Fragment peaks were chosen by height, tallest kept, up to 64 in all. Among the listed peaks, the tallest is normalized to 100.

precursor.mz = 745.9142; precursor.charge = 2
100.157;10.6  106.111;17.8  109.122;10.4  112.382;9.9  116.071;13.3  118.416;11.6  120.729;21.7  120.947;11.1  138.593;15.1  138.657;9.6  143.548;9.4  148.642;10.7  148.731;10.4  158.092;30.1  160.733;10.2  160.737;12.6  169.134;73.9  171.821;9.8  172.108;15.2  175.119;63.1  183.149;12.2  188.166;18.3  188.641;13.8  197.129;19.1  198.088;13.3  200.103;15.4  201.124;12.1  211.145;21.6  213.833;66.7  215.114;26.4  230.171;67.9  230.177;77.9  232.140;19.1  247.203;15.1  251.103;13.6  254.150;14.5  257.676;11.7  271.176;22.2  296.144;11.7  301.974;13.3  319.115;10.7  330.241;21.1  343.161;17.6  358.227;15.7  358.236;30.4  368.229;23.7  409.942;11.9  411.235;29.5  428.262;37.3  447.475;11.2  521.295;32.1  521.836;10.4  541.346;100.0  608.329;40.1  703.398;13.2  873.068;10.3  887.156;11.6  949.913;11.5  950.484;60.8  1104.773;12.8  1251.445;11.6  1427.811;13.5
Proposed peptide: (tmt)-QYSINDLPVGR
Conf.: 99%
Mods: a TMT 6/10/11-plex tag on the N-terminus
Formula: C63[13C]4H108N17[15N]O20
Monoisotopic mass: 1489.8092 Da
Precursor error: +3.1 ppm
Matched intensity: 42%
Backbone bonds with an ion: 7 of 10
Protein match: Thioredoxin-dependent peroxide reductase, mitochondrial (Prx3, Q9VEJ0)
Fragment annotation: 158.09 -> y1-NH3, 175.12 -> y1, 215.11 -> y2-NH3, 230.17 -> whole tag, 232.14 -> y2, 254.15 -> PVG internal, 271.18 -> y5++, 343.16 -> IND internal, 358.23 -> b1, 411.24 -> y4-NH3, 428.26 -> y4, 521.30 -> b2, 541.35 -> y5, 608.33 -> b3, 703.40 -> b4-H2O, 950.48 -> b6

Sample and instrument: Sample species: Drosophila melanogaster. The proteins had been digested by trypsin. Precursors were fragmented using HCD.